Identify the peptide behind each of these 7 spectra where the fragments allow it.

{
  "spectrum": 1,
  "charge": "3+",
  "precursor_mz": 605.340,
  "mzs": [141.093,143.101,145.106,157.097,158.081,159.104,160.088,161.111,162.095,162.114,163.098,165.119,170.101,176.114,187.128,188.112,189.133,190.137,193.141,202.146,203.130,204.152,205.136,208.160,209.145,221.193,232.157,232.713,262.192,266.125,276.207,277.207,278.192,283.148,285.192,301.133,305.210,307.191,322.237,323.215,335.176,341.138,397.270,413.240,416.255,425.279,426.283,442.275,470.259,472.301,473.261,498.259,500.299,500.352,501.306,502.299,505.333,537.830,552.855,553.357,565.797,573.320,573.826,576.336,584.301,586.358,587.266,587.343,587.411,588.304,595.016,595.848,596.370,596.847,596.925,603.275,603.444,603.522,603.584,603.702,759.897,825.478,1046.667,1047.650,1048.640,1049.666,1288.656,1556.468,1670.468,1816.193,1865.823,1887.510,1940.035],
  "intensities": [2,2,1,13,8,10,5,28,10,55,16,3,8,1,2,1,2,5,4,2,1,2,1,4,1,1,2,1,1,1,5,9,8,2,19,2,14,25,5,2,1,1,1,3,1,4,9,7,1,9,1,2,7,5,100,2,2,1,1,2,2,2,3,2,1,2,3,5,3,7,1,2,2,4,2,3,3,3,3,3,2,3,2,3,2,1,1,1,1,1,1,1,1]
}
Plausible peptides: no reliable match

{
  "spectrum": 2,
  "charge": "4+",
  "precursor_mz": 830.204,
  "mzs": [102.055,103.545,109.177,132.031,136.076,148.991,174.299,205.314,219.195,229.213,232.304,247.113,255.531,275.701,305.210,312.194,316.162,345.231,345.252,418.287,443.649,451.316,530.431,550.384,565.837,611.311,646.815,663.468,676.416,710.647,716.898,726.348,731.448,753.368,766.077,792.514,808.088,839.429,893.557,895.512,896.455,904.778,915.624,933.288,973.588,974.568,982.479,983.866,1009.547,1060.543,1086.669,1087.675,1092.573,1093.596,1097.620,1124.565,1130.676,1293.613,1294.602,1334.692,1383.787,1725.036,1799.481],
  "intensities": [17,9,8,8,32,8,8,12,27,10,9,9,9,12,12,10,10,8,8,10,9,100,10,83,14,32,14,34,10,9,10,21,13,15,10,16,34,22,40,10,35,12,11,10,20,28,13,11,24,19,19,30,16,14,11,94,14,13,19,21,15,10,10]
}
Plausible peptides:
#1 (itraq8)-FC(cam)NLGLDPITLDTGLFDEVTEIVK(itraq8) 99%
Modifications: an iTRAQ 8-plex tag on the N-terminus, carbamidomethylation on C2 and an iTRAQ 8-plex tag on K24; Monoisotopic mass: 3316.7726 Da; Share of listed intensity explained: 46%; Source protein: NAD-dependent epimerase/dehydratase domain-containing protein (PTTT1_LOCUS6303, A0A8J9S0J9); Taxon: Phaeodactylum tricornutum
Annotation: y1 (451.316), b7 (1124.565), y2 (550.384), y5 (893.557), b5 (896.455), y3 (663.468), b6 (1009.547), b4 (839.429), b9 (1334.692), b3 (726.348), imm. E (102.055), y4 (792.514), y9 (1383.787), cleaved tag (305.210), y2 2+ (275.701), y17 2+ (1097.620)

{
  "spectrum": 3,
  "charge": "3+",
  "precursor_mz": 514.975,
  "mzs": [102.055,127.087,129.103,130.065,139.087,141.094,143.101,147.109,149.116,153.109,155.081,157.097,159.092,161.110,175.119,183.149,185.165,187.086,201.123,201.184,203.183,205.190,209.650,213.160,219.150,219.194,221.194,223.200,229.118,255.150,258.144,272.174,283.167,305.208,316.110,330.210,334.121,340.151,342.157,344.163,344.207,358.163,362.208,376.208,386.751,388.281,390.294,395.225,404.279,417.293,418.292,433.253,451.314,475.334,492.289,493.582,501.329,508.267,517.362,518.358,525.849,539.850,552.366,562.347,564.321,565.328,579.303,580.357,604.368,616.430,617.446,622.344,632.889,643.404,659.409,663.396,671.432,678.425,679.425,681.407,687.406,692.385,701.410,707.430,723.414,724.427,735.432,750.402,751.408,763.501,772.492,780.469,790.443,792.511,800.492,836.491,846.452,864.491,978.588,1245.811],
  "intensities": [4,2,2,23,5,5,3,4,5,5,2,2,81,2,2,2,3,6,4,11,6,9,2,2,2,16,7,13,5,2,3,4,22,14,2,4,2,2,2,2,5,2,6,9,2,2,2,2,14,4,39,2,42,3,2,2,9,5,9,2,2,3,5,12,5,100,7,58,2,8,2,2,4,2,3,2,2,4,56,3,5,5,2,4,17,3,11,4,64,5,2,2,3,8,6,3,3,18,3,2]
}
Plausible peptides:
#1 (itraq8)-LM(ox)WLVEK(itraq8) 95%
Modifications: an iTRAQ 8-plex tag on the N-terminus, oxidation on M2 and an iTRAQ 8-plex tag on K7; Monoisotopic mass: 1541.9101 Da; Share of listed intensity explained: 61%; Source protein: Ferredoxin--nitrite reductase, chloroplastic (PTTT1_LOCUS13892, A0A8J9SIH4); Taxon: Phaeodactylum tricornutum
Annotation: b2 (565.328), imm. W (159.092), b3 (751.408), y2 (580.357), y3 (679.425), y1 (451.314), b1 (418.292), b4 (864.491), a3 (723.414), cleaved tag (305.208), y2-H2O (562.347), b2-CH4SO (501.329), y4 (792.511), b4-CH4SO (800.492), b3-CH4SO (687.406), internal VE (229.118), internal VE-CO (201.123), imm. E (102.055), a4 (836.491), internal LV-CO (185.165), y5 (978.588), internal LV (213.160), internal M(ox)W (334.121)

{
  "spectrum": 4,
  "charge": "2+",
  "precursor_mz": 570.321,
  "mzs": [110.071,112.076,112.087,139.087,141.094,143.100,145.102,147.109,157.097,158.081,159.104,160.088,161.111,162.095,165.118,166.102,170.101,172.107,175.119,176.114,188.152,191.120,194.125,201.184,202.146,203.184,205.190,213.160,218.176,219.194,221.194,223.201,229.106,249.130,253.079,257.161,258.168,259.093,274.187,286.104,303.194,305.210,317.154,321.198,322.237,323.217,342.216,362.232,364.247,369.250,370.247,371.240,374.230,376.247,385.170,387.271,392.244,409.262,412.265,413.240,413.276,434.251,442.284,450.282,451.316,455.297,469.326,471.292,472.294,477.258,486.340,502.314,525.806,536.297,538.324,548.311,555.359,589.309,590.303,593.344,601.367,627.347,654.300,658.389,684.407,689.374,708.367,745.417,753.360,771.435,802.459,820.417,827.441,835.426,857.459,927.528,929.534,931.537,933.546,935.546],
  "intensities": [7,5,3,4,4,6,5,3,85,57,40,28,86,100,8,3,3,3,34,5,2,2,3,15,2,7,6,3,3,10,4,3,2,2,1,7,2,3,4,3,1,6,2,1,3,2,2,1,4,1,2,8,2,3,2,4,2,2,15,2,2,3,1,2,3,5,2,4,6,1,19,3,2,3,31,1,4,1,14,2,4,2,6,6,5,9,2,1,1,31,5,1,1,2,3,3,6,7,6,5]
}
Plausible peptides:
#1 (itraq8)-SM(ox)DVIVR 90%
Modifications: an iTRAQ 8-plex tag on the N-terminus and oxidation on M2; Monoisotopic mass: 1138.6323 Da; Share of listed intensity explained: 17%; Source protein: DNA replication licensing factor MCM6 (MCM6, B7FXF9); Taxon: Phaeodactylum tricornutum
Annotation: y1 (175.119), precursor-CH4SO 2+ (538.324), y4 (486.340), b4-CH4SO (689.374), y2-NH3 (257.161), cleaved tag (305.210), b3 (654.300), b5-CH4SO (802.459), y6-CH4SO (684.407), y3 (387.271), y5 (601.367), a1 (364.247), y2 (274.187), imm. R-NH3 (112.087), b1 (392.244), y3-NH3 (370.247)

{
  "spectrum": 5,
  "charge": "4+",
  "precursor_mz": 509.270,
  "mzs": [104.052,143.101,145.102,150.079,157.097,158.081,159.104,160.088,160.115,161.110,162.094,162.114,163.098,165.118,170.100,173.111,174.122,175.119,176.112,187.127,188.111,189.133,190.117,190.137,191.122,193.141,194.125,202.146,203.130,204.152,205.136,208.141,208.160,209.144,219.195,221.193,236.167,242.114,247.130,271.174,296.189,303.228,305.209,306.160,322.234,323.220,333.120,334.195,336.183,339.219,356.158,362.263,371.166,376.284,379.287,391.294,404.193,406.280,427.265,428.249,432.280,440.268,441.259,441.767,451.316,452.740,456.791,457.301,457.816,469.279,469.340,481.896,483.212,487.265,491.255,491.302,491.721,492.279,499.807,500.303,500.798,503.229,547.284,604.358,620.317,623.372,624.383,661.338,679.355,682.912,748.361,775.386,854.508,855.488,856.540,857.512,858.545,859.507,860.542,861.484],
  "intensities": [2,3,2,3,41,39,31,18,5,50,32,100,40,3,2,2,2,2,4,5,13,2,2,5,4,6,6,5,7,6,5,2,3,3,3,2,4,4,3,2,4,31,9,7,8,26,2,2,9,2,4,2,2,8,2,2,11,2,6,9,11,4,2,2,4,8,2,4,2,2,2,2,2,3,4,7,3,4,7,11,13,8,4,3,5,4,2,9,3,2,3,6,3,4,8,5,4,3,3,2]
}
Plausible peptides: no reliable match

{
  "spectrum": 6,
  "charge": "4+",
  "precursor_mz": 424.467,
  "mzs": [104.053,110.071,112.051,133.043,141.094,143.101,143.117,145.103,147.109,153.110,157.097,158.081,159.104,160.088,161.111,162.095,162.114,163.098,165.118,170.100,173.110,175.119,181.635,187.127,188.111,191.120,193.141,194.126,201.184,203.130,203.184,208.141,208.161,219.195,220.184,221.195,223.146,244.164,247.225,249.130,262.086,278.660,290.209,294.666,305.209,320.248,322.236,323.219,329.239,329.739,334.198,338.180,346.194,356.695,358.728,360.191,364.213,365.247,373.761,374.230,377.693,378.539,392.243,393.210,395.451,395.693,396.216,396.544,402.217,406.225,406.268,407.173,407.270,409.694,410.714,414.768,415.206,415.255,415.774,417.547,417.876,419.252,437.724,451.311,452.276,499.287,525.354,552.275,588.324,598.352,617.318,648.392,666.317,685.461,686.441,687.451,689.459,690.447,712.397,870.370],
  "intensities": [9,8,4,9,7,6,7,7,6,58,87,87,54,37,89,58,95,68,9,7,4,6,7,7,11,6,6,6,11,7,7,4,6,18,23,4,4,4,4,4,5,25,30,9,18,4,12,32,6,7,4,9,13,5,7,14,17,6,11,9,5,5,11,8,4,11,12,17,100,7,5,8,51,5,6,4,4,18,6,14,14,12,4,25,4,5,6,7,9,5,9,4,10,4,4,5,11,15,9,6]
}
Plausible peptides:
#1 (itraq8)-SC(cam)NM(ox)GINM(ox)K(itraq8) 75%
#2 something unlisted 25%
Annotation: y1 (451.311), cleaved tag (305.209), b1 (392.243), b3 (666.317), imm. M (104.053), imm. C(cam) (133.043), y3 (712.397), b2 (552.275), b5 (870.370), y3 2+ (356.695), y2 (598.352), y3-CH4SO (648.392)

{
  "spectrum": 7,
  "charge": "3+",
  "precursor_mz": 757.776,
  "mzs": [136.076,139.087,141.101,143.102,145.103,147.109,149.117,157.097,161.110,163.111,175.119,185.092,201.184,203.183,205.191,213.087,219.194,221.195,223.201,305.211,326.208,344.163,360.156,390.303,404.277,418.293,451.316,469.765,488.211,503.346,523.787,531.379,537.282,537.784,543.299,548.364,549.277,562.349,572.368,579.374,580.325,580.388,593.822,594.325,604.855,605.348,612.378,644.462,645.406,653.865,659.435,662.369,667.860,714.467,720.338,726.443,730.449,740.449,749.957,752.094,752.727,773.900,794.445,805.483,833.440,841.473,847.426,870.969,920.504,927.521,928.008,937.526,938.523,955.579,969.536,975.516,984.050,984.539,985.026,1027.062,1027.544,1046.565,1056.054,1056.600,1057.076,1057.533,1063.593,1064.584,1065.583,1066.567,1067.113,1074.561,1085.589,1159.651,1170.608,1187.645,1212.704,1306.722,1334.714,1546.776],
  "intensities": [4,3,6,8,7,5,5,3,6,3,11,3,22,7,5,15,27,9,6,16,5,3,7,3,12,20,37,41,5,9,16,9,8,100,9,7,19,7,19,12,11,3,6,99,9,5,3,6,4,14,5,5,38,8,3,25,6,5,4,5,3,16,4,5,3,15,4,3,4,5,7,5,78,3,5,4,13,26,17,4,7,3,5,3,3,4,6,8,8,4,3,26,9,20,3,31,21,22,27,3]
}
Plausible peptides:
#1 (itraq8)-LIQFAADNK(itraq8)IPGGYR 50%
#2 something unlisted 50%
Annotation: y9-NH3 (1306.722), b8-H2O (1159.651), b1 (418.293), y5 (549.277), cleaved tag (305.211), y9-NH3 2+ (653.865), y1 (175.119), b2 (531.379), y8 2+ (604.855), b7 (1063.593), b3 (659.435), y14 2+ (927.521), y6 (662.369), precursor-NH3 3+ (752.094), b9 2+ (805.483), imm. Y (136.076), y13 2+ (870.969), b7-NH3 (1046.565), a1 (390.303)

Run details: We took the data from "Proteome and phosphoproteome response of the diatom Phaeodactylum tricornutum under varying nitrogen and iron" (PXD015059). Sample species: Phaeodactylum tricornutum. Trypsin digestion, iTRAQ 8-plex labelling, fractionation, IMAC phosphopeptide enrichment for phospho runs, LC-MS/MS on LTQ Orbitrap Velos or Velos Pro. The sample was digested using trypsin. Measured on LTQ Orbitrap Velos.